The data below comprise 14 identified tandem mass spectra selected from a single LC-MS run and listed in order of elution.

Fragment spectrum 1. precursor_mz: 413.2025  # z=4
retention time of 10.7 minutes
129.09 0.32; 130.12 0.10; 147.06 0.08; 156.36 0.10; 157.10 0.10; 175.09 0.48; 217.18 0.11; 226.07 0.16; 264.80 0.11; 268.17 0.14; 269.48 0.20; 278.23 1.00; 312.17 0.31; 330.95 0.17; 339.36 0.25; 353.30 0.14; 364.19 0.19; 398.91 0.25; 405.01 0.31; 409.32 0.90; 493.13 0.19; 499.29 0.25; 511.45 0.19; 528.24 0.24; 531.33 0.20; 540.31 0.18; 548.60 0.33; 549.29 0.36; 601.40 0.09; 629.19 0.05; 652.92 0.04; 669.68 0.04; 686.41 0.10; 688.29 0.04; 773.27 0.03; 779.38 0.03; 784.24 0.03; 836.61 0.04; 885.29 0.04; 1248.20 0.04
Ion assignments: 175.09 -> y1+ +R, 312.17 -> y2+ +H, 528.24 -> y4+ +SE, 264.80 -> y4++, 629.19 -> y5+ +T, 686.41 -> y6+ +G, 773.27 -> y7+ +S, 353.30 -> b5++, 511.45 -> b9++, 669.68 -> b12++ +TSE, 268.17 -> b2-NH3+, 364.19 -> b3-H2O+, 688.29 -> b5-NH3+, 540.31 -> a4+
Rank 1: KRPWHDGSGTSEHR, very strong
Bonds covered: 7 of 13; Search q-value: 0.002; Protein match: pre-mRNA 3' end processing protein WDR33 (Wdr33, Q8K4P0)

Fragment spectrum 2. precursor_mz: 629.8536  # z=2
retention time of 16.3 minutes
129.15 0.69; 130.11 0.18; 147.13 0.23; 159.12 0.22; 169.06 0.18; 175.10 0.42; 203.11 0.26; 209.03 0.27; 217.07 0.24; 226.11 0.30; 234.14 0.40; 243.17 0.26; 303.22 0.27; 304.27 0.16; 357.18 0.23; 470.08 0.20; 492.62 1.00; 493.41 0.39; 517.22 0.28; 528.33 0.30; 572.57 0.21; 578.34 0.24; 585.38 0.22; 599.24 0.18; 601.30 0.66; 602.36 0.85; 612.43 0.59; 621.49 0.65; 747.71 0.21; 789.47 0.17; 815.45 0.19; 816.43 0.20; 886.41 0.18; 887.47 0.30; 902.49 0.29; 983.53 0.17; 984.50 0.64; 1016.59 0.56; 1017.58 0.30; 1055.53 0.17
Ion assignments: 147.13 -> y1+ +K, 234.14 -> y2+ +S, 789.47 -> y7+, 902.49 -> y8+ +L, 1016.59 -> y9+ +N, 243.17 -> b2+ +NK, 357.18 -> b3+ +N, 585.38 -> b5+ +LD, 129.15 -> y1-H2O+, 217.07 -> y2-NH3+, 528.33 -> y5-NH3+, 226.11 -> b2-NH3+, 1017.58 -> y9+ 13C
Rank 1: NKNLDEVLVSK, very strong
Bonds covered: 6 of 10; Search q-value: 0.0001

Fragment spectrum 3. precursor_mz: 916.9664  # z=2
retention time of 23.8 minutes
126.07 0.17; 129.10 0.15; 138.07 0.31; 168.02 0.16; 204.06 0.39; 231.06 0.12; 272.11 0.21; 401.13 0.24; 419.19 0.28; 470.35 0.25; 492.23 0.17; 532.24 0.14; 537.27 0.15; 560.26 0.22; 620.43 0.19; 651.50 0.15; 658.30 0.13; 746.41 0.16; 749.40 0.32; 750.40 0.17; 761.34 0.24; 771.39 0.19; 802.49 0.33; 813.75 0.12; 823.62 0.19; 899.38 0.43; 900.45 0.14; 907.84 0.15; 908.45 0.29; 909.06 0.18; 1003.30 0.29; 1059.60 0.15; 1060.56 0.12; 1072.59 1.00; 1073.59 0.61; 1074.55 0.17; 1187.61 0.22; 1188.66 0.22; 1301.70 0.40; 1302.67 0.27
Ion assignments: 492.23 -> y5+, 620.43 -> y6+ +K, 749.40 -> y7+ +E, 1072.59 -> y10+ +PLI, 537.27 -> y10++, 1187.61 -> y11+ +D, 1301.70 -> y12+ +N, 651.50 -> y12++, 419.19 -> b4+, 532.24 -> b5+ +L, 761.34 -> b7+ +ND, 129.10 -> y1-H2O+, 272.11 -> b3-H2O+, 401.13 -> b4-H2O+, 907.84 -> precursor-H2O++, 750.40 -> y7+ 13C, 1073.59 -> y10+ 13C, 1302.67 -> y12+ 13C
Rank 1: STTELNDPLIEKNGSSK, strong
Bonds covered: 7 of 16; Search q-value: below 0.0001; Protein match: LIM domain only 7 (Lmo7, A0AAQ4VMW3)

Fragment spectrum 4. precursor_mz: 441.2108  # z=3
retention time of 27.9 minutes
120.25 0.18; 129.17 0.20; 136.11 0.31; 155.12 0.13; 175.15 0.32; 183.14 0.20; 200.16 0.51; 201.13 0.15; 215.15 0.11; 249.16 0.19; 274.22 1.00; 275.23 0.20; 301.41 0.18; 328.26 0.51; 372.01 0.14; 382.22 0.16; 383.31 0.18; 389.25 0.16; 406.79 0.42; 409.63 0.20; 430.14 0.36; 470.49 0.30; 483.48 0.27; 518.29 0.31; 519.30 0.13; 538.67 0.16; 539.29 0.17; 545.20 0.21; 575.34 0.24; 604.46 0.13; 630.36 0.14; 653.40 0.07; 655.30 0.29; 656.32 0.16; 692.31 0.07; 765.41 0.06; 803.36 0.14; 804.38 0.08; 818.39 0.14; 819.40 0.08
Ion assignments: 175.15 -> y1+ +R, 274.22 -> y2+ +V, 389.25 -> y3+ +D, 518.29 -> y4+ +E, 655.30 -> y5+ +H, 328.26 -> y5++, 818.39 -> y6+ +Y, 409.63 -> y6++, 483.48 -> y7++ +F, 604.46 -> y9++ +LE, 804.38 -> b6+, 200.16 -> a2+, 120.25 -> imm F, 136.11 -> imm Y, 519.30 -> y4+ 13C, 656.32 -> y5+ 13C, 819.40 -> y6+ 13C
Rank 1: NLEFYHEDVR, very strong
Bonds covered: 8 of 9; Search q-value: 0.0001

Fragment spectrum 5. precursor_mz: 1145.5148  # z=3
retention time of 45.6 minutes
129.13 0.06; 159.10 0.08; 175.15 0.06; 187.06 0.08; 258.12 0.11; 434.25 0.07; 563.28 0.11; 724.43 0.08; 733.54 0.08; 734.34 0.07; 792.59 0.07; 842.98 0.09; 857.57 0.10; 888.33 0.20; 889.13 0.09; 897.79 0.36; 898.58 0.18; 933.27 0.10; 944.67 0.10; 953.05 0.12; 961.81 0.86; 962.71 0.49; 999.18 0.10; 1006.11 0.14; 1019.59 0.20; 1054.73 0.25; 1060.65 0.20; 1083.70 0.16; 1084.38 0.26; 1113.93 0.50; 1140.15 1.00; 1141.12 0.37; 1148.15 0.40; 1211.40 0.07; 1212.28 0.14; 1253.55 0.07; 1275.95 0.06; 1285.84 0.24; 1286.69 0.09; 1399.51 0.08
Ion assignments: 175.15 -> y1+ +R, 434.25 -> y4+ +AST, 563.28 -> y5+ +E, 733.54 -> y12++, 897.79 -> y16++, 961.81 -> y17++ +K, 1054.73 -> y19++ +AD, 1211.40 -> y21++ +KW, 1083.70 -> y28+++, 187.06 -> b2+ +GE, 258.12 -> b3+ +A, 724.43 -> y12-H2O++, 888.33 -> y16-H2O++, 1275.95 -> y22-H2O++, 933.27 -> b17-H2O++ or b17-NH3++, 159.10 -> imm W
Rank 1: GEAYENSDFKWADKPSGSPSFWNRDEASTR, strong
Bonds covered: 10 of 29; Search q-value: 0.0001; Protein match: G-protein coupled receptor-associated sorting protein 1 (Gprasp1, Q5U4C1)

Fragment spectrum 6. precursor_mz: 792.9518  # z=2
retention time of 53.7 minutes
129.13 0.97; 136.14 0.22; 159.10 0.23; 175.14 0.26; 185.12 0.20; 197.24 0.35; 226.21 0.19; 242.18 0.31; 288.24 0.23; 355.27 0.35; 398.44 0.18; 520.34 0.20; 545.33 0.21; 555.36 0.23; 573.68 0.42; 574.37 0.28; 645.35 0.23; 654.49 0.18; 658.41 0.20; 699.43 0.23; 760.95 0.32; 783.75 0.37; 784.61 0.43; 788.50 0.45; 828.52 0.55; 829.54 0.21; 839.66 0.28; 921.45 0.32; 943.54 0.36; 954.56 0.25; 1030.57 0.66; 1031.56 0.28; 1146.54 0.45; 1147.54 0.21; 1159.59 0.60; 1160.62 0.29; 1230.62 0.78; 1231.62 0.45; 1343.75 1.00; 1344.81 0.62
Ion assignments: 175.14 -> y1+ +R, 288.24 -> y2+ +L, 545.33 -> y4+ +QE, 658.41 -> y5+ +L, 828.52 -> y7+ +GL, 943.54 -> y8+ +D, 1030.57 -> y9+ +S, 1159.59 -> y10+ +E, 1230.62 -> y11+ +A, 1343.75 -> y12+ +L, 242.18 -> b2+ +KI, 355.27 -> b3+ +L, 555.36 -> b5+ +AE, 783.75 -> precursor-H2O++, 829.54 -> y7+ 13C, 1031.56 -> y9+ 13C, 1160.62 -> y10+ 13C, 1231.62 -> y11+ 13C, 1344.81 -> y12+ 13C
Rank 1: KILAESDGLLQELR, very strong
Bonds covered: 10 of 13; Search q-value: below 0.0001; Protein match: Kinesin-like protein KIF11 (Kif11, Q6P9P6)

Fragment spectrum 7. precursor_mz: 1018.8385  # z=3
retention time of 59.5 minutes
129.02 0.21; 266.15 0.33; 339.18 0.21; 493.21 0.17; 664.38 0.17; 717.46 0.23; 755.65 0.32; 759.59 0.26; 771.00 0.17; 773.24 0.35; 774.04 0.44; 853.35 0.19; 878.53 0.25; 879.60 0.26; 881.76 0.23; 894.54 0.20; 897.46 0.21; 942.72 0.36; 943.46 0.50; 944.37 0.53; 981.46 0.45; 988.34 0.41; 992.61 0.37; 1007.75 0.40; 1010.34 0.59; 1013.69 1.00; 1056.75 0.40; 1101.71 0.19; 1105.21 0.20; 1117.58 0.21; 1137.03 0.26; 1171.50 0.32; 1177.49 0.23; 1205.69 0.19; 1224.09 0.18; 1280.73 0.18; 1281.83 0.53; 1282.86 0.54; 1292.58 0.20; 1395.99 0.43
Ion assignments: 717.46 -> y5+, 943.46 -> y7+ +PE, 1171.50 -> y9+ +VE, 755.65 -> y12++ +PLQ, 1281.83 -> y22++, 266.15 -> b2+ +HQ, 493.21 -> b4+ +NL, 773.24 -> b14++, 878.53 -> b16++ +PL, 942.72 -> b17++ +Q, 1056.75 -> b19++ +VE, 894.54 -> b23+++, 1224.09 -> y21-H2O++
Rank 1: HQNLPQEREGEGGLPLQVEPEWRNEL, strong
Bonds covered: 8 of 25; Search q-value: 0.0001; Protein match: Putative helicase MOV-10 (Mov10, P23249)

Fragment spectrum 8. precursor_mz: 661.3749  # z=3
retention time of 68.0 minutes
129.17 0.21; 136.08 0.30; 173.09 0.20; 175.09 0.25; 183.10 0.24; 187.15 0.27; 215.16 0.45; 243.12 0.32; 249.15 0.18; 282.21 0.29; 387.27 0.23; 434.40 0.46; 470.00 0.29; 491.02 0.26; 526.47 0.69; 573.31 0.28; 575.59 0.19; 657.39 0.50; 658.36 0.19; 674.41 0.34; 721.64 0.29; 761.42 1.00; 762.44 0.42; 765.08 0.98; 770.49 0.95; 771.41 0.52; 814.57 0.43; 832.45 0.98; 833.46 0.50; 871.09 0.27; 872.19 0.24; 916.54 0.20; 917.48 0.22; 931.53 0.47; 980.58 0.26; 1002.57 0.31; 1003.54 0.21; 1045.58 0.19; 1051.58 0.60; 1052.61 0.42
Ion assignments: 175.09 -> y1+ +R, 387.27 -> y3+ +LV, 573.31 -> y5+ +AD, 674.41 -> y6+ +T, 761.42 -> y7+ +S, 832.45 -> y8+ +A, 931.53 -> y9+ +V, 1002.57 -> y10+ +A, 657.39 -> b6+, 770.49 -> b7+ +L, 434.40 -> b8++ +P, 980.58 -> b9+ +L, 491.02 -> b9++, 1051.58 -> b10+ +A, 526.47 -> b10++, 658.36 -> b6+ 13C, 762.44 -> y7+ 13C, 771.41 -> b7+ 13C, 833.46 -> y8+ 13C, 1003.54 -> y10+ 13C, 1052.61 -> b10+ 13C
Rank 1: SRLGNELPLAVASTADLVR, very strong
Bonds covered: 11 of 18; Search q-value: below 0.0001; Protein match: Ribosomal biogenesis protein LAS1L (Las1l, A2BE28)

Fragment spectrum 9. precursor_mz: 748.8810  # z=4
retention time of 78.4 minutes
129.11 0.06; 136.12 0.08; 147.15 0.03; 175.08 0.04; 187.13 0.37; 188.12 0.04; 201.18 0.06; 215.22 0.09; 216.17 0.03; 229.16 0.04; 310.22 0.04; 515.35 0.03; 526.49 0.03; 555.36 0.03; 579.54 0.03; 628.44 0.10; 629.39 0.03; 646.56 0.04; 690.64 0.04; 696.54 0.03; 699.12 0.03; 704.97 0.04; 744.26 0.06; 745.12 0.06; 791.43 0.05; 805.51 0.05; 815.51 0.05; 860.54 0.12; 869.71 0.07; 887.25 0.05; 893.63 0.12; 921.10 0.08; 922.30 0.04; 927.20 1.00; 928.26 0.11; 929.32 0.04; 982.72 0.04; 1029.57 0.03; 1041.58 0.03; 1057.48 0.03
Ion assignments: 147.15 -> y1+ +K, 310.22 -> y2+ +Y, 526.49 -> y8++, 805.51 -> y13++, 869.71 -> y14++ +Q, 982.72 -> y16++ +LL, 927.20 -> y23+++, 215.22 -> b2+ +TI, 1029.57 -> b9+, 515.35 -> b9++, 628.44 -> b11++ +LL, 129.11 -> y1-H2O+, 921.10 -> y23-H2O+++, 187.13 -> a2+, 860.54 -> y14-H2O++ or y21+++, 136.12 -> imm Y
Rank 1: TITVTRLEDLLQDAQDEKEQLNEYK, strong
Bonds covered: 7 of 24; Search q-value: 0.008; Protein match: Plectin (Plec, Q9QXS1)

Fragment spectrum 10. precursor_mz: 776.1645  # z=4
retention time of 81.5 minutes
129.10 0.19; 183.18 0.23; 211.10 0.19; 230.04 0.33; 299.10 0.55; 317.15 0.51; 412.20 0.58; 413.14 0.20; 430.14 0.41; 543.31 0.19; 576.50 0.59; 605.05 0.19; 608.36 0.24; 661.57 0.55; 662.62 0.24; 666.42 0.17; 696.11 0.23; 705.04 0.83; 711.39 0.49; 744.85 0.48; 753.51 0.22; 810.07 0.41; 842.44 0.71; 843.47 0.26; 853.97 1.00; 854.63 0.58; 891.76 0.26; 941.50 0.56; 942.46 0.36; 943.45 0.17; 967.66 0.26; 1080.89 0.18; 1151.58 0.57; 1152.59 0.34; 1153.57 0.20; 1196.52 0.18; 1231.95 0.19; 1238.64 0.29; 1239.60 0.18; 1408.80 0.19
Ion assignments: 608.36 -> y6+, 711.39 -> y7+ +C, 842.44 -> y8+ +M, 941.50 -> y9+ +V, 1151.58 -> y11+ +PL, 576.50 -> y11++, 1238.64 -> y12+ +S, 1231.95 -> y23++, 853.97 -> y24+++ +P, 891.76 -> y25+++ +L, 230.04 -> b2+ +DN, 430.14 -> b4+ +SI, 543.31 -> b5+ +L, 1080.89 -> b20++, 1196.52 -> b22++ +VM, 129.10 -> y1-H2O+, 299.10 -> b3-H2O+, 412.20 -> b4-H2O+, 317.15 -> b3+ or y3+, 843.47 -> y8+ 13C, 942.46 -> y9+ 13C, 1152.59 -> y11+ 13C, 1239.60 -> y12+ 13C
Rank 1: DNSILPPLDKEKGETLLSPLVMCGPHGLK, strong
Bonds covered: 10 of 28; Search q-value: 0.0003; Protein match: Tight junction protein 1 (Tjp1, P39447)

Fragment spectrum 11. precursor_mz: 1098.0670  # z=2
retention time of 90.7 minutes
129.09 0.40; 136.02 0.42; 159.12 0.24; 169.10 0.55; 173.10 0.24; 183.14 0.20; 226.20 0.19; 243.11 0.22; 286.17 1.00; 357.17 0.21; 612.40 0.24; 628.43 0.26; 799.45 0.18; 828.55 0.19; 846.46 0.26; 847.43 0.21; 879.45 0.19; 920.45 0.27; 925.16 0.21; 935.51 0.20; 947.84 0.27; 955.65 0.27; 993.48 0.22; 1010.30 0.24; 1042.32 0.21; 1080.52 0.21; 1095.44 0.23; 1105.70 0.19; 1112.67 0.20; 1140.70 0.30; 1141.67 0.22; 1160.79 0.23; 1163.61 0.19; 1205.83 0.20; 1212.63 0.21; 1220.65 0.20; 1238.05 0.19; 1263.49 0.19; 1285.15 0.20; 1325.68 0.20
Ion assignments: 286.17 -> y3+ +PAV, 357.17 -> y4+ +A, 612.40 -> b5+, 846.46 -> b7+ +SF, 993.48 -> b8+ +F, 1140.70 -> b9+ +F, 955.65 -> b16++, 828.55 -> b7-H2O+, 1141.67 -> b9+ 13C
Rank 1: IRENVSFFFQNITNQAPAV, strong
Bonds covered: 6 of 18; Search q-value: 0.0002; Protein match: DNA repair and recombination protein RAD54B (Rad54b, Q6PFE3)

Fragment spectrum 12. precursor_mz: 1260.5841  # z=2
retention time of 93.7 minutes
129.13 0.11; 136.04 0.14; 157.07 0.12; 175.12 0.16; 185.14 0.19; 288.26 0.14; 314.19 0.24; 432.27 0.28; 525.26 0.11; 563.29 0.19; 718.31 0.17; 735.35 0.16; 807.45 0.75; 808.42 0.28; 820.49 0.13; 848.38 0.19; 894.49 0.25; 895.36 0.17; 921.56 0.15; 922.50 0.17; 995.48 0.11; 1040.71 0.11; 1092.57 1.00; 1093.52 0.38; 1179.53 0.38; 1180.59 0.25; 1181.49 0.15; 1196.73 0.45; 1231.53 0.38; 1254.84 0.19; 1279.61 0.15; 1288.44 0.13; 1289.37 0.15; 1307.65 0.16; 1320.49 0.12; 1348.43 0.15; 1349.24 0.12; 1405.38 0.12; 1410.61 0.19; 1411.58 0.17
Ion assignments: 175.12 -> y1+ +R, 288.26 -> y2+ +L, 432.27 -> y4+ +GS, 563.29 -> y5+ +M, 807.45 -> y7+ +PF, 894.49 -> y8+ +S, 1092.57 -> y10+ +PT, 1179.53 -> y11+ +S, 1307.65 -> y12+ +Q, 185.14 -> b2+ +AL, 314.19 -> b3+ +E, 735.35 -> b7+, 848.38 -> b8+ +I, 718.31 -> b7-NH3+, 820.49 -> a8+, 157.07 -> a2+ or y1-H2O+, 995.48 -> y9+ or b9+, 1410.61 -> y13+ or b13-H2O+, 136.04 -> imm Y, 808.42 -> y7+ 13C, 895.36 -> y8+ 13C, 1093.52 -> y10+ 13C, 1180.59 -> y11+ 13C
Rank 1: ALEYSNGIFDCQSPTSPFMGSLR, very strong
Bonds covered: 13 of 22; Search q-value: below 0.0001; Protein match: Liprin-beta-1 (Ppfibp1, Q8C8U0)

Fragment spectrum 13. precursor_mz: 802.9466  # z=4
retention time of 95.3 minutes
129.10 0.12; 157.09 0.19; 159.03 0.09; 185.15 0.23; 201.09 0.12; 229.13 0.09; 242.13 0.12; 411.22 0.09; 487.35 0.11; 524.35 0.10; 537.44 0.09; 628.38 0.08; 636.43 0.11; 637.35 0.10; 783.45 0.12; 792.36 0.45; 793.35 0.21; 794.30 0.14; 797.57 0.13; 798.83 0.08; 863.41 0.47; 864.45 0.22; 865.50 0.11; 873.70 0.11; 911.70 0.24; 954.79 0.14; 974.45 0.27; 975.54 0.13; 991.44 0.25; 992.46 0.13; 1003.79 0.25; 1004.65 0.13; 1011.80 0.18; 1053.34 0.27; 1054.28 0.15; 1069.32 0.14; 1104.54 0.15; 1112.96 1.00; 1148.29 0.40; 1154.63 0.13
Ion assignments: 792.36 -> y7+, 863.41 -> y8+ +A, 991.44 -> y9+ +Q, 1104.54 -> y10+ +I, 229.13 -> b2+ +EV, 783.45 -> b7+, 1154.63 -> b10+ +EKN, 636.43 -> b17+++, 1003.79 -> b18++ +V, 1053.34 -> b19++ +V, 129.10 -> y1-H2O+, 974.45 -> y9-NH3+, 797.57 -> y15-H2O++, 411.22 -> b4-H2O+, 524.35 -> b5-H2O+, 201.09 -> a2+, 487.35 -> y4-H2O+ or y9-H2O++, 793.35 -> y7+ 13C, 864.45 -> y8+ 13C, 975.54 -> y9-NH3+ 13C, 992.46 -> y9+ 13C
Rank 1: EVLSLLQEKNPAFKPVLVVIQAGDDNLMK, strong
Bonds covered: 9 of 28; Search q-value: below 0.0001; Protein match: Monofunctional C1-tetrahydrofolate synthase, mitochondrial (Mthfd1l, Q3V3R1)

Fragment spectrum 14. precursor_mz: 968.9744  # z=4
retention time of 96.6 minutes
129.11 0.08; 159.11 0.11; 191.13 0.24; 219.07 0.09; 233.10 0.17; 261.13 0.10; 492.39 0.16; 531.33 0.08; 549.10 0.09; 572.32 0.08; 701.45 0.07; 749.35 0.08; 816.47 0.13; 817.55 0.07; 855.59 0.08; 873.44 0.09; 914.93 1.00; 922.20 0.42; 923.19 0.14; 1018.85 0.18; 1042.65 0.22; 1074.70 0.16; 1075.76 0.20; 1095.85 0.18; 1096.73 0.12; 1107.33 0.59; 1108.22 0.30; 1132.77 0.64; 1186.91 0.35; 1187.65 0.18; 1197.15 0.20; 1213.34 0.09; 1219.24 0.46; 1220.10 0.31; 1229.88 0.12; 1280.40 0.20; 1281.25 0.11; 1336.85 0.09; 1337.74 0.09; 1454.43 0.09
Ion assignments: 572.32 -> y4+, 873.44 -> y6+ +WD, 922.20 -> y15++, 1107.33 -> y18++ +PSW, 1229.88 -> y21++ +SSA, 1280.40 -> y22++ +T, 1336.85 -> y23++ +L, 1018.85 -> y26+++ +FPH, 1186.91 -> y31+++, 1219.24 -> y32+++ +P, 219.07 -> b2+ +AF, 749.35 -> b7+, 855.59 -> y6-H2O+, 191.13 -> a2+, 159.11 -> imm W
Rank 1: AFPYGNVAFPHLTSSAPSWPSLVDTTKQWDYYAR, strong
Bonds covered: 11 of 33; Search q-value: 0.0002; Protein match: Pre-mRNA 3'-end-processing factor FIP1 (Fip1l1, Q9D824)

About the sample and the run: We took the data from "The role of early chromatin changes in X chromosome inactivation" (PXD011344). The sample originates from Mus musculus. Sample conditions: strain: TX1072 female embryonic stem cell line or derived clone; material: embryonic stem cell nuclear extract; extract: anti-FLAG immunoprecipitation, on-bead digest. Peptides were produced with trypsin as the protease. The spectra come from Orbitrap Fusion, and fragmentation was by HCD. MS2 resolution: low (0.5 m/z tolerance).